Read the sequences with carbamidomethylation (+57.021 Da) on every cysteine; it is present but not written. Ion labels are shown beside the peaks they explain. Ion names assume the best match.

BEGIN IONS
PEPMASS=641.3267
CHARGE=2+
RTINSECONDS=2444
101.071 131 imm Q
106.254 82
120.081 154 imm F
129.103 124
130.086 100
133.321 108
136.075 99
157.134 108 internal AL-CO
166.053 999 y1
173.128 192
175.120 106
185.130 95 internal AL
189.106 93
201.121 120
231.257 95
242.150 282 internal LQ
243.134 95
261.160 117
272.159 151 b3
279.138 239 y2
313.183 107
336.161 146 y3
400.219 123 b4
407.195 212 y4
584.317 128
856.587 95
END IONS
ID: SALQFAASVAGLM[Oxidation]
Reliability: very strong
Other possibilities: nothing close
Elemental formula: C56H92N14O18S | Matched intensity: 61% | Cleavages seen: 6 of 12 | Precursor neutral mass: 1280.639 Da

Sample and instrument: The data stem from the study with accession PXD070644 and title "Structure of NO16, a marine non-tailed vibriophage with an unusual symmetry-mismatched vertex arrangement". The study's record names Vibrio anguillarum and Elsinorevirus NO16. The proteins had been digested by trypsin. Peptides were fragmented with HCD and the spectra were recorded on Orbitrap Exploris 240.